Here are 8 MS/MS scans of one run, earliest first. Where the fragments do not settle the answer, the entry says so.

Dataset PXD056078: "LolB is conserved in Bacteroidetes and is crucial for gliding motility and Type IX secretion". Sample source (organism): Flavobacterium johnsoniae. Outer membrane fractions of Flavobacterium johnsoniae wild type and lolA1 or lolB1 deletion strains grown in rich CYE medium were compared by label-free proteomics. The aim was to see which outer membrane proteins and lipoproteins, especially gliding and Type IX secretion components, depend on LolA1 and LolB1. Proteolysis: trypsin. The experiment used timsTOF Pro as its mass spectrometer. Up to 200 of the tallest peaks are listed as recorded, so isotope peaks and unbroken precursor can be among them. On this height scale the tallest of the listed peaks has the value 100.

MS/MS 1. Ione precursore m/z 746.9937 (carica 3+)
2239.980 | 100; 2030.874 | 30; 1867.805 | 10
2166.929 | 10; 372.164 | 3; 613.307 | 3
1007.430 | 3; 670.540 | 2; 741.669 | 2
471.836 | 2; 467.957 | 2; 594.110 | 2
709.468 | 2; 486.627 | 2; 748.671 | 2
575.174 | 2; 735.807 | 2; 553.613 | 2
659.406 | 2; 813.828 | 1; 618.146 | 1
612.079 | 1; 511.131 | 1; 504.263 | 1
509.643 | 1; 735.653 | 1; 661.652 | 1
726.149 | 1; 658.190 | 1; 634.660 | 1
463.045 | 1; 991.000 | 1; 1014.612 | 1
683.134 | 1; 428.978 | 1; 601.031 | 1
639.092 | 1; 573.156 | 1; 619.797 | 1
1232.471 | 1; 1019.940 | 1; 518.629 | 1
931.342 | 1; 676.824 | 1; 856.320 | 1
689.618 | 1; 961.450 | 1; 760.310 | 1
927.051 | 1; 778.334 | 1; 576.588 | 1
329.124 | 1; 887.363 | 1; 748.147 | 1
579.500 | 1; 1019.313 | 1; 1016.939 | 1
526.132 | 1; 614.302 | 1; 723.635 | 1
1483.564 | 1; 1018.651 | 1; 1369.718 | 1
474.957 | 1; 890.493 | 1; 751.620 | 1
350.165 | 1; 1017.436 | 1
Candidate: AHYEEEQDTEEHKGFFSR (0.45)
Identified fragments: 613.307 y5+; 504.263 y8++; 676.824 y11++; 1867.805 y15+; 2030.874 y16+; 372.164 b3+; 887.363 b7+; 1232.471 b10+; 813.828 b13++; 1007.430 y16-NH3++

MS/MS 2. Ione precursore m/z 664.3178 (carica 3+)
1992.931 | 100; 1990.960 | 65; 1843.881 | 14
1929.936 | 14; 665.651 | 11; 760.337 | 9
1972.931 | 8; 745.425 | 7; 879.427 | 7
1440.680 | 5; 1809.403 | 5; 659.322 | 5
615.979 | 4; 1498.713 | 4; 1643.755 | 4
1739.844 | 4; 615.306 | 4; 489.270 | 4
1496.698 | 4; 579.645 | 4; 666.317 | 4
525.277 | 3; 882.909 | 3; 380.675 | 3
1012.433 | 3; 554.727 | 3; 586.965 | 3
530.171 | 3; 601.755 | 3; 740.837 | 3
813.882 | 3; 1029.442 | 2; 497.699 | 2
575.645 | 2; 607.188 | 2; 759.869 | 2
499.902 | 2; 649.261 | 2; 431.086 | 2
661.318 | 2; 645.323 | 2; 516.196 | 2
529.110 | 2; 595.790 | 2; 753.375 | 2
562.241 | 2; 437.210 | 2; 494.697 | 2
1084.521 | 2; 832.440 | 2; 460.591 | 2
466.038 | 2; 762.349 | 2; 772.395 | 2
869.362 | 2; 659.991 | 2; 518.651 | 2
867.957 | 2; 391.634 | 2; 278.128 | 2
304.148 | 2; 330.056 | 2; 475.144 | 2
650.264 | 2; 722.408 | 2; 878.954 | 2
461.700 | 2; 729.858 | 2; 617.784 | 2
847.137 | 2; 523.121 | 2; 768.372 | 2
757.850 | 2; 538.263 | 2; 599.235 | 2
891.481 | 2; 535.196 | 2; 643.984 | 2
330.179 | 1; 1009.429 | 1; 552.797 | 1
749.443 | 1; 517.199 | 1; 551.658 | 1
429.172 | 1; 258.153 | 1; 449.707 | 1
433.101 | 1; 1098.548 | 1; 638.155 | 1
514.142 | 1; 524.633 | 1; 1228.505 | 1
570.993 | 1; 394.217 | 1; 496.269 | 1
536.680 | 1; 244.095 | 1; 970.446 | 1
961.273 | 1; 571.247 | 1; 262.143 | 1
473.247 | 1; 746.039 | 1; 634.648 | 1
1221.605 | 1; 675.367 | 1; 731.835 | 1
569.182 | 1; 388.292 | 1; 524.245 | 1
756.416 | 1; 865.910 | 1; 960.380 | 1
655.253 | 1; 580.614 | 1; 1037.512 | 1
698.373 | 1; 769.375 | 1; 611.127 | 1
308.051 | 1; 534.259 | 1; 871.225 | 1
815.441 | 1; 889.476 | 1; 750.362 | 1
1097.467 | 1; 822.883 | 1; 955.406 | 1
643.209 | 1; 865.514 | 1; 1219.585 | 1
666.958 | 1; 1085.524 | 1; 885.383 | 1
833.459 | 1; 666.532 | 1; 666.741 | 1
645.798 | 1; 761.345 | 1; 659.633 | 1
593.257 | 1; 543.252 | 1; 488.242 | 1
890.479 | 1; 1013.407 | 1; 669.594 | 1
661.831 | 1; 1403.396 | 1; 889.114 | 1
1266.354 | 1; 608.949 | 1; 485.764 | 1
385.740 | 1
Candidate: FSIEGHTDNTGSAK[Carbamidomethyl]INDK (0.35)
Identified fragments: 262.143 y2+; 489.270 y4+; 745.425 y6+; 832.440 y7+; 889.476 y8+; 552.797 y10++; 1219.585 y11+; 757.850 y14++; 1643.755 y15+; 1843.881 y17+; 534.259 b5+; 815.441 y7-NH3+; 1440.680 y13-NH3+; 1496.698 y14-H2O+; 813.882 y15-NH3++; 1739.844 y16-NH3+; 330.179 b3-H2O+; 869.362 b8-H2O+; 571.247 b11-H2O++; 1228.505 b12-H2O+; 1990.960 precursor+; 890.479 y8+ isotope

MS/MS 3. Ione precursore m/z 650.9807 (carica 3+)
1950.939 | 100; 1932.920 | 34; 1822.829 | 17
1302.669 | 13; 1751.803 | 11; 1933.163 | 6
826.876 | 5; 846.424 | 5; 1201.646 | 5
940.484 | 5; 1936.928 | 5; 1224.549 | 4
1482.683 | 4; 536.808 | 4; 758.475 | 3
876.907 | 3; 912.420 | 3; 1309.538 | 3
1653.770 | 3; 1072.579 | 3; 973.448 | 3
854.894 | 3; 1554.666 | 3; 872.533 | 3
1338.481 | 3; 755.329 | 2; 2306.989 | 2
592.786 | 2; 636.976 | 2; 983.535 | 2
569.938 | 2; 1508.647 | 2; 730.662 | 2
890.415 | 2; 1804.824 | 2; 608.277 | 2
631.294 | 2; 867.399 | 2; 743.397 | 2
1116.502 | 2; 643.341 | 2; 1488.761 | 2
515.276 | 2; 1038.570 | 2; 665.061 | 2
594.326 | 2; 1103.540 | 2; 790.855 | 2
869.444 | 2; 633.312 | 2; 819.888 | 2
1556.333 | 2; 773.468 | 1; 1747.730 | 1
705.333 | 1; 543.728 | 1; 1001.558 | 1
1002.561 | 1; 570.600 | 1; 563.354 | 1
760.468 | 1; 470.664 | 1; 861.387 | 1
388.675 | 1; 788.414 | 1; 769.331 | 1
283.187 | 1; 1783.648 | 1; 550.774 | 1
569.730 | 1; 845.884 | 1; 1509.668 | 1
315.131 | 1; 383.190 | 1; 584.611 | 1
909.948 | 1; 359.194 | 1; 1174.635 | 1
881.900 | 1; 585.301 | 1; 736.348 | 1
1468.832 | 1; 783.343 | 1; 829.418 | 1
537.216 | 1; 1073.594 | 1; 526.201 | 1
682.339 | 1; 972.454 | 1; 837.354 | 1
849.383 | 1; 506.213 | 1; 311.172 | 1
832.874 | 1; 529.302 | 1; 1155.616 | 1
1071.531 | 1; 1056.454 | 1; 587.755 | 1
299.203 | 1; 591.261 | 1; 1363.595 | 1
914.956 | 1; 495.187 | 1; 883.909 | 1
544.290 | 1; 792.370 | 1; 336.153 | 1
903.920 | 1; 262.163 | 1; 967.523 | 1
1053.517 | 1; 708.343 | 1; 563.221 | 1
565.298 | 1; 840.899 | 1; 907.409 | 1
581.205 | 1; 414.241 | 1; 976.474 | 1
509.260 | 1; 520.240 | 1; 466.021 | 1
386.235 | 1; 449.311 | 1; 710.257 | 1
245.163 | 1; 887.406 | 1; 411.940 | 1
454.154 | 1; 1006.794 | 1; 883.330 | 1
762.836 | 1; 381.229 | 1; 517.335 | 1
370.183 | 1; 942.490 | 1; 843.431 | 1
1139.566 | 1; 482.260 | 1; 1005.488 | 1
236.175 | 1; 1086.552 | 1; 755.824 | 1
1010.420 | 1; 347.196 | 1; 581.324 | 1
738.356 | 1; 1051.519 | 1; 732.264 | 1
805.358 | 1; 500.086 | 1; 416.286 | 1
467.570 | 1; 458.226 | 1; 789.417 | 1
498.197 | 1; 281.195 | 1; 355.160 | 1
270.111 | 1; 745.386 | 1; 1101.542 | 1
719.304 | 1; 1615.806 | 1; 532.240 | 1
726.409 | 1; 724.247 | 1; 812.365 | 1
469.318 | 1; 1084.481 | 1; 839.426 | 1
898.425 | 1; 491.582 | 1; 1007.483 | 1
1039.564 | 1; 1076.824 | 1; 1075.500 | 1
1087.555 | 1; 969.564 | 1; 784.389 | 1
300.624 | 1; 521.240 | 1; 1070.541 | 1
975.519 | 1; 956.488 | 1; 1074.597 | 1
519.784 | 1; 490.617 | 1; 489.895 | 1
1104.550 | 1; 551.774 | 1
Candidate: KAVVAEEAAATEEVEAAPK + a calcium ion in place of two protons (+37.947 Da) (site open) (0.25)
Identified fragments: 386.235 y4+; 515.276 y5+; 743.397 y7+; 506.213 y9++; 1224.549 y12+; 826.876 y16++; 1751.803 y17+; 1822.829 y18+; 299.203 b3+; 469.318 b5+; 783.343 b15++; 1804.824 b18+; 867.399 y17-H2O++; 281.195 b3-H2O+; 581.324 b6-NH3+; 845.884 b17-NH3++; 1950.939 precursor+

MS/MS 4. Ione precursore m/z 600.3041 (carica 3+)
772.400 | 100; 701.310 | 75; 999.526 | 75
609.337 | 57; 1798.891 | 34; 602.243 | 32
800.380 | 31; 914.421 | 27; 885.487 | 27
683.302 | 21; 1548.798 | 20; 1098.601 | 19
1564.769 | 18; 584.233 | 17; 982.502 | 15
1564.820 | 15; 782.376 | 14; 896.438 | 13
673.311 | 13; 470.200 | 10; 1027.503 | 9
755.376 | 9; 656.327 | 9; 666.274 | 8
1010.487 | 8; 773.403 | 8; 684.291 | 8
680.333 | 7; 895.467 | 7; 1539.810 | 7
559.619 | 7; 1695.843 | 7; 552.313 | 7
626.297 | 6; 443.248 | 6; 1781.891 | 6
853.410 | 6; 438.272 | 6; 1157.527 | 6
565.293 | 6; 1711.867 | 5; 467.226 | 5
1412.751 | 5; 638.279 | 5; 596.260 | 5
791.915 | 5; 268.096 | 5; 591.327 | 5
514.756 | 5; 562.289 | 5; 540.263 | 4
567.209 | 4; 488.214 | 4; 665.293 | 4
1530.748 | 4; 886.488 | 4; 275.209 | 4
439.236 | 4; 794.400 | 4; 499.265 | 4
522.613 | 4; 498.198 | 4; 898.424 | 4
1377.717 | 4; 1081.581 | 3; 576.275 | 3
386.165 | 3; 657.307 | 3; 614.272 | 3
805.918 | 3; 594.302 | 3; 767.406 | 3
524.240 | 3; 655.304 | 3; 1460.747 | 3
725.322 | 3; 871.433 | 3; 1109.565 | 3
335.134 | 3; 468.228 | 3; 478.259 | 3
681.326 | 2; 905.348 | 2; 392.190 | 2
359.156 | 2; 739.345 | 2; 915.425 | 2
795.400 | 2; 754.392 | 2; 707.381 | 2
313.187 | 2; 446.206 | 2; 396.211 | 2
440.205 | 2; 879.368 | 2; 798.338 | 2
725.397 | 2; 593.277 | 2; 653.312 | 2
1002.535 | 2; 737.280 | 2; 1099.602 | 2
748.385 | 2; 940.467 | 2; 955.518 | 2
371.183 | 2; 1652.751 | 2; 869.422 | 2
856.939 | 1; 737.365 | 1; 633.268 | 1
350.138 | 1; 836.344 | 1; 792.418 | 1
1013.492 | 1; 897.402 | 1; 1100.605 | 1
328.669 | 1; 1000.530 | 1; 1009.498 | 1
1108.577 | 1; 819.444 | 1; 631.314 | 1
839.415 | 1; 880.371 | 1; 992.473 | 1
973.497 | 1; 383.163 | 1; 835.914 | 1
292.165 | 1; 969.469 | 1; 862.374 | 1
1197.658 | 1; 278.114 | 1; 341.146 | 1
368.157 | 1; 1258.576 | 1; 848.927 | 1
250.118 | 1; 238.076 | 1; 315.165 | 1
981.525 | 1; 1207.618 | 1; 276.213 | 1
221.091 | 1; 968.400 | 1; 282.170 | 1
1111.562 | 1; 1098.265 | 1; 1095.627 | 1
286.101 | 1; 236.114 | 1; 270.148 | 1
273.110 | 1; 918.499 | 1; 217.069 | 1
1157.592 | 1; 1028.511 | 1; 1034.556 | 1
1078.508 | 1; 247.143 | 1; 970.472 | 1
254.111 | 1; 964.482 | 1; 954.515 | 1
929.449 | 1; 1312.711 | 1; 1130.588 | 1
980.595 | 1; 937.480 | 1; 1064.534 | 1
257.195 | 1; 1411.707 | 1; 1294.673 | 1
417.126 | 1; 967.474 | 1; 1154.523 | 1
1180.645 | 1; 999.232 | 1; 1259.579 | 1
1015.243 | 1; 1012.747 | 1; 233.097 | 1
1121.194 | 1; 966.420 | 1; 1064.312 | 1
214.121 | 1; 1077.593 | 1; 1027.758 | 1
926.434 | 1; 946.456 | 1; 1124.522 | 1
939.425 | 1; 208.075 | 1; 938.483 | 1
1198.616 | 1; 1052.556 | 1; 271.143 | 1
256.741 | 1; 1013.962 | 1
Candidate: SES[Dehydrated]TTNVVNIYGNYKK (0.60); alternatively SEST[Dehydrated]TNVVNIYGNYKK (0.15); alternatively SESTT[Dehydrated]NVVNIYGNYKK (0.05)
Identified fragments (best match): 275.209 y2+; 438.272 y3+; 552.313 y4+; 609.337 y5+; 772.400 y6+; 885.487 y7+; 443.248 y7++; 999.526 y8+; 1098.601 y9+; 1197.658 y10+; 1412.751 y12+; 791.915 y14++; 1711.867 y15+; 286.101 b3+; 602.243 b6+; 701.310 b7+; 800.380 b8+; 914.421 b9+; 1027.503 b10+; 755.376 y6-NH3+; 982.502 y8-NH3+; 1081.581 y9-NH3+; 1180.645 y10-NH3+; 1294.673 y11-NH3+; 1564.820 y14-H2O+; 268.096 b3-H2O+; 584.233 b6-H2O+; 683.302 b7-H2O+; 684.291 b7-NH3+; 782.376 b8-H2O+; 897.402 b9-NH3+; 1009.498 b10-H2O+; 1010.487 b10-NH3+; 594.302 precursor-H2O+++; 1798.891 precursor+; 214.121 internal NV; 221.091 internal YG; 250.118 internal NY-CO; 278.114 internal NY; 292.165 internal YK; 313.187 internal NVV; 315.165 internal TNV; 335.134 internal YGN; 386.165 internal S[Dehydrated]TTN; 498.198 internal YGNY; 276.213 y2+ isotope; 773.403 y6+ isotope; 792.418 y14++ isotope; 886.488 y7+ isotope; 915.425 b9+ isotope; 1000.530 y8+ isotope; 1028.511 b10+ isotope; 1099.602 y9+ isotope; 1100.605 y9+ 2nd isotope

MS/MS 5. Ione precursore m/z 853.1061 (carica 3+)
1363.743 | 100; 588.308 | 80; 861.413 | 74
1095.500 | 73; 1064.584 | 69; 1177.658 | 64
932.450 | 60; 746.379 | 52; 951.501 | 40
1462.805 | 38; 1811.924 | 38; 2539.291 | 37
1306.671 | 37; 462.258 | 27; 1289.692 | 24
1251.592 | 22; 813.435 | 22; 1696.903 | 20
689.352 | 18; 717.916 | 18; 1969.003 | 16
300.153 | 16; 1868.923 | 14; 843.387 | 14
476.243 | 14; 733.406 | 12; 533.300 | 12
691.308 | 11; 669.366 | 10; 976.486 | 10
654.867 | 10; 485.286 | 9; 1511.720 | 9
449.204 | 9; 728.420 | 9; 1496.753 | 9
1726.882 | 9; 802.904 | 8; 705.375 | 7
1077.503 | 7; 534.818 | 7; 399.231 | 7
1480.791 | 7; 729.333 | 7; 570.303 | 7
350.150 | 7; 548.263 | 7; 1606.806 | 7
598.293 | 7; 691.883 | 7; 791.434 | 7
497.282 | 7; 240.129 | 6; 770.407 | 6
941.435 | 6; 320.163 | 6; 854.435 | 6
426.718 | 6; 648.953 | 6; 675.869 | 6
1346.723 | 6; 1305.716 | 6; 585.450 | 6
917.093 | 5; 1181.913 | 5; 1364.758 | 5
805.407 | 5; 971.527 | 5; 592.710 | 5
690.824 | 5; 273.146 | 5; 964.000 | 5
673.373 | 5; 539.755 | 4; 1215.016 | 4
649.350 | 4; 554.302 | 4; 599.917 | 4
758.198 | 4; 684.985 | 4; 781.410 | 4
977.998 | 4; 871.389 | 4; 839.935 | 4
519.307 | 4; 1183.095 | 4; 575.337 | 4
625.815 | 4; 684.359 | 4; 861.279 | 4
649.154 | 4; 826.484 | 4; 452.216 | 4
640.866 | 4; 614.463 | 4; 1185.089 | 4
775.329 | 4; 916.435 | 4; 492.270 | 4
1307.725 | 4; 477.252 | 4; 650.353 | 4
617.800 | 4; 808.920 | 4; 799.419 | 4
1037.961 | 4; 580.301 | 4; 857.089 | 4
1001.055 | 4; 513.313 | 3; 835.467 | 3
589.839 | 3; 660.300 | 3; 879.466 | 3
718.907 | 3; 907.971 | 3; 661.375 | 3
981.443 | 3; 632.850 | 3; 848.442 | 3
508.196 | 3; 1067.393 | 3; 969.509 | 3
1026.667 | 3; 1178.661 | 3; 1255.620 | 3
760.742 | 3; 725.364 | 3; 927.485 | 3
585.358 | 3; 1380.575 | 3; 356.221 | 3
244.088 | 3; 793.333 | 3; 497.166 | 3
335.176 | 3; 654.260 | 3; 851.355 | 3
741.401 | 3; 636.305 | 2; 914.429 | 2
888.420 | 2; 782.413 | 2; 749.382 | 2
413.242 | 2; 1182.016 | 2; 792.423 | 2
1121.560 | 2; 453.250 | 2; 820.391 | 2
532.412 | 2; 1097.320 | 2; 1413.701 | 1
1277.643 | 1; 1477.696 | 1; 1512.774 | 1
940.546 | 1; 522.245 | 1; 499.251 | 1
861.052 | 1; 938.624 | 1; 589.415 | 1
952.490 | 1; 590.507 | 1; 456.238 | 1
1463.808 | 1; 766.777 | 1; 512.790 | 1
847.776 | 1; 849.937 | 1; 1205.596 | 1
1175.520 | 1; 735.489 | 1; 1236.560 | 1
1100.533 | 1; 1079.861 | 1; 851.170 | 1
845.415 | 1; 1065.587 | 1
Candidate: RNTLVN[Ammonia-loss]GGGVILEGVYADGTPNTTR (0.60); alternatively RN[Ammonia-loss]TLVNGGGVILEGVYADGTPNTTR (0.05)
Identified fragments (best match): 588.308 y5+; 689.352 y6+; 746.379 y7+; 861.413 y8+; 932.450 y9+; 1095.500 y10+; 548.263 y10++; 1251.592 y12+; 690.824 y13++; 1606.806 y15+; 485.286 b4+; 426.718 b9++; 951.501 b10+; 1064.584 b11+; 1177.658 b12+; 1363.743 b14+; 1462.805 b15+; 813.435 b16++; 1696.903 b17+; 1811.924 b18+; 1868.923 b19+; 570.303 y5-H2O+; 843.387 y8-H2O+; 914.429 y9-H2O+; 1077.503 y10-H2O+; 617.800 y12-NH3++; 1289.692 b13-NH3+; 1346.723 b14-NH3+; 673.373 b14-H2O++; 839.935 b17-H2O++; 976.486 b20-H2O++; 1183.095 b24-H2O++; 300.153 internal LEG; 320.163 internal GVY; 413.242 internal ILEG; 449.204 internal EGVY; 1065.587 b11+ isotope; 1178.661 b12+ isotope; 1364.758 b14+ isotope; 1463.808 b15+ isotope

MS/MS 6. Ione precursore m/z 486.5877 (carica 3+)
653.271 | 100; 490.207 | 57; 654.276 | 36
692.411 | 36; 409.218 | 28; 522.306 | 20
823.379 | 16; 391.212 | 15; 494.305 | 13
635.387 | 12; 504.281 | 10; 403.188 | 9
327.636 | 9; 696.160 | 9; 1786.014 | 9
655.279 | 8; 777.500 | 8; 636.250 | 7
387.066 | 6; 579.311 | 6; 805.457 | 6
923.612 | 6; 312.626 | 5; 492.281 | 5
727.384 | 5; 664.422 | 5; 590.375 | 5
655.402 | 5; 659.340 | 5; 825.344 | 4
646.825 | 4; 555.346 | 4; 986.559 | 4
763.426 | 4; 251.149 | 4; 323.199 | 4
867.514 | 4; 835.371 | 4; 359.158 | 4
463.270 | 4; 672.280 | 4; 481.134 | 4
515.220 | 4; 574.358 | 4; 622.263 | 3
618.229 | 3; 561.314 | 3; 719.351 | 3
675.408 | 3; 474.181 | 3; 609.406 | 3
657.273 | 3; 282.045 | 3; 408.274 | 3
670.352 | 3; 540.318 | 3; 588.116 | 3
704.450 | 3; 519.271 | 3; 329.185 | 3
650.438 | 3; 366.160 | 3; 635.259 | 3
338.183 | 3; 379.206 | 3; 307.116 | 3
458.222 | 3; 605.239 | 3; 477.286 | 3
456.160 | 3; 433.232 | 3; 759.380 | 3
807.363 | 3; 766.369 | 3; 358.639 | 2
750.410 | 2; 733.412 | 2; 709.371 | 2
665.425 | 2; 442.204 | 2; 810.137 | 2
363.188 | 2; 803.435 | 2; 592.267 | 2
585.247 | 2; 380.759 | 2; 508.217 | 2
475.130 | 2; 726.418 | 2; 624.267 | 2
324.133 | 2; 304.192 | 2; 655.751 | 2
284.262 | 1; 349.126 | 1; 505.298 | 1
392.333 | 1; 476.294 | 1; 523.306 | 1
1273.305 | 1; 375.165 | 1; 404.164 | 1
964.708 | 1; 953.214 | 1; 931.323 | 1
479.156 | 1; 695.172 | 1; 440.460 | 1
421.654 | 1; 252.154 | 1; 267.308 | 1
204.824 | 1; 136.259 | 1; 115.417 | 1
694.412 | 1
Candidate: IHASILGLYDS[Dehydrated]MR (0.45); alternatively IHASILGLYD[Dehydrated]SMR (0.40)
Identified fragments (best match): 490.207 y4+; 653.271 y5+; 766.369 y6+; 823.379 y7+; 251.149 b2+; 409.218 b4+; 522.306 b5+; 635.387 b6+; 692.411 b7+; 635.259 y5-H2O+; 636.250 y5-NH3+; 375.165 y6-NH3++; 403.188 y7-H2O++; 391.212 b4-H2O+; 494.305 a5+; 479.156 internal YDS[Dehydrated]M; 252.154 b2+ isotope; 523.306 b5+ isotope; 654.276 y5+ isotope; 655.279 y5+ 2nd isotope

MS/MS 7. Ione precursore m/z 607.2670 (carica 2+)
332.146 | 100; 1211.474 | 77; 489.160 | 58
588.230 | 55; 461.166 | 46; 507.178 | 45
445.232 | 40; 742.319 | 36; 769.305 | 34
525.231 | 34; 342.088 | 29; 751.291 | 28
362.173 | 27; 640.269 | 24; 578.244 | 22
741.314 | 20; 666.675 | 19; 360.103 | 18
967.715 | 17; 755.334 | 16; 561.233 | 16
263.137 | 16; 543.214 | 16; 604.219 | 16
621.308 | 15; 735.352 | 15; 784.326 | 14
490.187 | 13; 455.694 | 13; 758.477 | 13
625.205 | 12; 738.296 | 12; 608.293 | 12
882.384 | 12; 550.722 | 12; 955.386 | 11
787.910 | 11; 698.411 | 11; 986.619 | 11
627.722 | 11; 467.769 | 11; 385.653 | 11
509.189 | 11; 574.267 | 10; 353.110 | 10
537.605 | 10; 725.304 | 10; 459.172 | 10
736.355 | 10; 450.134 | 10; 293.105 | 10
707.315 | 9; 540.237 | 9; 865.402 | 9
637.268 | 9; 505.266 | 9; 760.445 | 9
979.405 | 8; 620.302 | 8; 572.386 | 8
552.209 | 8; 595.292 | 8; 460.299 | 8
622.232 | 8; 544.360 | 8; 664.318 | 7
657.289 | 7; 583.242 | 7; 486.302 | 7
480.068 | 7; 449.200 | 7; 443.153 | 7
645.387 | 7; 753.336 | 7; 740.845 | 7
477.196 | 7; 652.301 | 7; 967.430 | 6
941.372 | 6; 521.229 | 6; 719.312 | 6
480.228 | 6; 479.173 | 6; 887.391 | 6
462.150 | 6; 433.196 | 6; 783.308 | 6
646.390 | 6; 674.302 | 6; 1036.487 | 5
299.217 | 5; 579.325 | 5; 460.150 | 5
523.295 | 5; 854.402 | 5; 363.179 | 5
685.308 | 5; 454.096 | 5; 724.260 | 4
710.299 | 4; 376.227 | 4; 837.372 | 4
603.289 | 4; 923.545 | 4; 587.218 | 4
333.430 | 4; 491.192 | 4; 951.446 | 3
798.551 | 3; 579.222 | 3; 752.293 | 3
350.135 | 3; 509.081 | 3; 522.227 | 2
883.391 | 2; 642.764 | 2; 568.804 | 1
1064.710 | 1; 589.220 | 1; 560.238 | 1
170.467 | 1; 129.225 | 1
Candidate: EDDFVYLPTD (0.60)
Identified fragments: 332.146 y3+; 445.232 y4+; 360.103 b3+; 507.178 b4+; 769.305 b6+; 882.384 b7+; 951.446 y8-H2O+; 342.088 b3-H2O+; 489.160 b4-H2O+; 588.230 b5-H2O+; 751.291 b6-H2O+; 741.314 a6+; 362.173 internal DFV; 376.227 internal VYL; 477.196 internal DDFV; 523.295 internal FVYL; 363.179 internal DFV isotope; 752.293 b6-H2O+ isotope; 883.391 b7+ isotope

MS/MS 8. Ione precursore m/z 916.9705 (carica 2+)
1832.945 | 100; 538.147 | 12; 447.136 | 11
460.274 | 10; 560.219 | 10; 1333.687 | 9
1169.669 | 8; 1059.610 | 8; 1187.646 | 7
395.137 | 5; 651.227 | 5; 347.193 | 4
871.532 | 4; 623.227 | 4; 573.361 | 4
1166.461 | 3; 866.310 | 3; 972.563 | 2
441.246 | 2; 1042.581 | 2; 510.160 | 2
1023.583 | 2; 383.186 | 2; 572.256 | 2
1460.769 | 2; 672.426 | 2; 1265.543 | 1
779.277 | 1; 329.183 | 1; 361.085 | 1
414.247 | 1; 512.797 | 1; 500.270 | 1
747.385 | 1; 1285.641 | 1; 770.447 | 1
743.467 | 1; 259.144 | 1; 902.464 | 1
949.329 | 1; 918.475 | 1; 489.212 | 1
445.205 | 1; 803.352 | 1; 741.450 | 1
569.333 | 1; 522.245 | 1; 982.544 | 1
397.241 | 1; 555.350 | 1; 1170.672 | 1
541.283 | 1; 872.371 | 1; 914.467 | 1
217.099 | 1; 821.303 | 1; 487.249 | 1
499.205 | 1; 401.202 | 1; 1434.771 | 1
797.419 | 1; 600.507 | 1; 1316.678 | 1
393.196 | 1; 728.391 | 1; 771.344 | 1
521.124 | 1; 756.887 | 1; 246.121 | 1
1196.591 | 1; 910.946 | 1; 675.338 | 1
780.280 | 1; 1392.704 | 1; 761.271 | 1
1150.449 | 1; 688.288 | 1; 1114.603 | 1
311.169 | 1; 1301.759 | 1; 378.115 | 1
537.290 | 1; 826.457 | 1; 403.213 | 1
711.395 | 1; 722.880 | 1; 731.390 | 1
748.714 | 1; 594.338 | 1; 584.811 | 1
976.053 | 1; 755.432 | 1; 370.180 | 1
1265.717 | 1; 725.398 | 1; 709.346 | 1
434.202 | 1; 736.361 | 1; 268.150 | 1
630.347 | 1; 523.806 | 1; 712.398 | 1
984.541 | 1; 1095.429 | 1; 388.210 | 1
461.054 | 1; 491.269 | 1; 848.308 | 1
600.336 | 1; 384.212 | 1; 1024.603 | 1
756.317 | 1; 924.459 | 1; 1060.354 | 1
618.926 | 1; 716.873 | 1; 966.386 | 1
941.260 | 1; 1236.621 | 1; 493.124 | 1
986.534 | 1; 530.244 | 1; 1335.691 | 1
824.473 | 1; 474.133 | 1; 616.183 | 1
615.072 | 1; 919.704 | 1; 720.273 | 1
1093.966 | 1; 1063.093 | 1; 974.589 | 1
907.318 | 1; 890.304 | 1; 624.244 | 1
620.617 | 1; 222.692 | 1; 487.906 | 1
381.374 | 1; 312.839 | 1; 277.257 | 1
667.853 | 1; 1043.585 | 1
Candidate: unassigned